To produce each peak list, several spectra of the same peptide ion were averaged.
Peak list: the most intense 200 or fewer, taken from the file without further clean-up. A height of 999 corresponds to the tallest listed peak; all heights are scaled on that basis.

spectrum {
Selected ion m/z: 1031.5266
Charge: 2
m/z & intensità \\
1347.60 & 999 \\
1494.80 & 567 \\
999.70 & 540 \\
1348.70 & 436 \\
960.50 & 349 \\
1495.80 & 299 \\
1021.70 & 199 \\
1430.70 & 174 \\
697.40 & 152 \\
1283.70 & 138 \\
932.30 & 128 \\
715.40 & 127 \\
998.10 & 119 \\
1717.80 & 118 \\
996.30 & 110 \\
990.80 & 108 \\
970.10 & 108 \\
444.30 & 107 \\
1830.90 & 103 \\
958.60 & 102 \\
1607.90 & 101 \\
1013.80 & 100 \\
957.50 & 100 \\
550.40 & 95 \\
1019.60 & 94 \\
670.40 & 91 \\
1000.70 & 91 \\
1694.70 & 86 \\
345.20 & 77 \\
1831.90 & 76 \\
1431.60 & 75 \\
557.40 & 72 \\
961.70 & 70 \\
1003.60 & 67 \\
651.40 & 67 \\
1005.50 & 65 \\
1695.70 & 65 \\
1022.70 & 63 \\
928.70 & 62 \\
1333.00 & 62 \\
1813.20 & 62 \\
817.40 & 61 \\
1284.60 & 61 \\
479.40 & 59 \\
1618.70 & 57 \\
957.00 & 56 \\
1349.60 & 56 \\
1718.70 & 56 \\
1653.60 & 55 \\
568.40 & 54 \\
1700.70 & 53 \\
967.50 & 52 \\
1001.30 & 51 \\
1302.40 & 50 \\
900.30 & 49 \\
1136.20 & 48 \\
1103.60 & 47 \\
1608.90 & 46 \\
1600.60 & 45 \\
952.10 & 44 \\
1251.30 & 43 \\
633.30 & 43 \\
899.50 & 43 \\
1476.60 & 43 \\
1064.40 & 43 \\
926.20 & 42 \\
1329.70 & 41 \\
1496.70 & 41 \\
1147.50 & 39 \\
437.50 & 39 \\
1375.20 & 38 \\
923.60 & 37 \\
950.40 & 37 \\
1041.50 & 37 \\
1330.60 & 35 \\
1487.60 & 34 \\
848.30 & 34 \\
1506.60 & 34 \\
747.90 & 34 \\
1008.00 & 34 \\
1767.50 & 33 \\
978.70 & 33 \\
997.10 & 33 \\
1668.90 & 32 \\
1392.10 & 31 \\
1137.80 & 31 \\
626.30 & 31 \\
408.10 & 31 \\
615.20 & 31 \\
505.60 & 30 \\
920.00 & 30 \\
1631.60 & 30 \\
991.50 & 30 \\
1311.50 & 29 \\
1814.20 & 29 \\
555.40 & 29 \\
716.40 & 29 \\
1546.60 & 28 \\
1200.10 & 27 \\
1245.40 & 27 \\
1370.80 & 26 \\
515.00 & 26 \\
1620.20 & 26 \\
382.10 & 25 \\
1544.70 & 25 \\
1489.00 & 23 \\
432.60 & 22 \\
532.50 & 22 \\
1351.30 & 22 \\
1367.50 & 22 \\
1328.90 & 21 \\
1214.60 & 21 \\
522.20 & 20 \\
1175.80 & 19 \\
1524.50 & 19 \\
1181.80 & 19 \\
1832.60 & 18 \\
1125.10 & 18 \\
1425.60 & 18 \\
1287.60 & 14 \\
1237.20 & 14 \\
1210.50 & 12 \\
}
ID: AAGPASIM[+15.9949]PNDGFM[+15.9949]ILVIGR (prob. 0.99)
Molecular formula: C90H148N24O27S2
Matched intensity: 51%
Backbone bonds with an ion: 13 of 19
Protein match: Uncharacterized protein C16C4.02c (SPCC16C4.02c, O74447)
Order not fixed by the main ion series: P4-A5, P9-D11, G12-M14, G19-R20
Fragment assignments: y3 345.20, y4 444.30, b7-H2O 550.40, y5 557.40, b7 568.40, y6 670.40, b8-H2O 697.40, b8 715.40, b8 isotope 716.40, y13++ 747.90, y17++ 932.30, y18++ 960.50, y19++ 996.30, y9-H2O 1003.60, y9 1021.70, b11 1041.50, y12-H2O 1329.70, y12-H2O isotope 1330.60, y12 1347.60, y12 isotope 1348.70, b15-H2O 1487.60, y13 1494.80, y13 isotope 1495.80, y14 1607.90, y14 isotope 1608.90, b16 1618.70, y15 1694.70, y15 isotope 1695.70, b17 1717.80, b17 isotope 1718.70, b18 1830.90, b18 isotope 1831.90

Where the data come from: The analysed material came from Schizosaccharomyces pombe. Note that fragmentation was by CID. MS2 resolution: low (0.5 m/z tolerance).